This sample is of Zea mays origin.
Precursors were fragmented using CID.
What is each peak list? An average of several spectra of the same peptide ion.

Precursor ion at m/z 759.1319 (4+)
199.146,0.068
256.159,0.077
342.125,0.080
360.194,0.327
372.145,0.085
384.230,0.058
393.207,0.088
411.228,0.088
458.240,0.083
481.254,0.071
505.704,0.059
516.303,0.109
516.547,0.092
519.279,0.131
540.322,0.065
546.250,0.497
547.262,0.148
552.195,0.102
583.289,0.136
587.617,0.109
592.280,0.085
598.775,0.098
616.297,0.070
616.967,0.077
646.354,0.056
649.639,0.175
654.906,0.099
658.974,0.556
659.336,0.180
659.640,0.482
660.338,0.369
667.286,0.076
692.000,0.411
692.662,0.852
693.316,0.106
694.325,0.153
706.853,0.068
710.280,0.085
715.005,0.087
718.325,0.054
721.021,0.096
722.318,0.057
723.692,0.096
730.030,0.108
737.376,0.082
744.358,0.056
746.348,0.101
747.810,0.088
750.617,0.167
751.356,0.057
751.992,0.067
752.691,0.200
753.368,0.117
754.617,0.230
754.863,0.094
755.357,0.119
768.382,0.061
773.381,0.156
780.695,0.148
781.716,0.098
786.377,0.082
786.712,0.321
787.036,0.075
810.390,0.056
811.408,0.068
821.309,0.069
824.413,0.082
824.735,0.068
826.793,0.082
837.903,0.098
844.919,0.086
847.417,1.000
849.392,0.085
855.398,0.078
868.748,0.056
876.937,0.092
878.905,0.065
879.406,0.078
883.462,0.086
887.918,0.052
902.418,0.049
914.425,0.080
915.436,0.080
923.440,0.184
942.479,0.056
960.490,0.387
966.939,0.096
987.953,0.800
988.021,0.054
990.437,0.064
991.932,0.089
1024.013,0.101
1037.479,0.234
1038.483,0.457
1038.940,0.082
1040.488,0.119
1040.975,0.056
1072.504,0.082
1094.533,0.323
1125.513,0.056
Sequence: RNDELLDAMHHLVETAEVLSTIDAGQR 90%
Chemical formula: C127H209N39O45S
Calculated mass: 3032.4985 Da
Explained intensity: 39%
Bond coverage: 8 of 26
Order not shown by the fragments: R1-T15, S20-T21, D23-A24, G25-R27
Fragment annotation: 360.194 y3, 372.145 int(DAGQ), 546.250 y5, 547.262 y5 M+1, 592.280 b15³⁺, 658.974 b17³⁺, 659.336 y6, 692.000 b18³⁺, 754.617 prec-H2O⁴⁺, 754.863 prec-NH3⁴⁺, 786.377 y15-NH3²⁺, 847.417 y8, 878.905 b15-H2O²⁺, 879.406 b15-NH3²⁺, 887.918 b15²⁺, 914.425 b16-H2O²⁺, 923.440 b16²⁺, 942.479 y9-H2O, 960.490 y9, 987.953 b17²⁺, 1037.479 b18²⁺, 1040.488 b9-H2O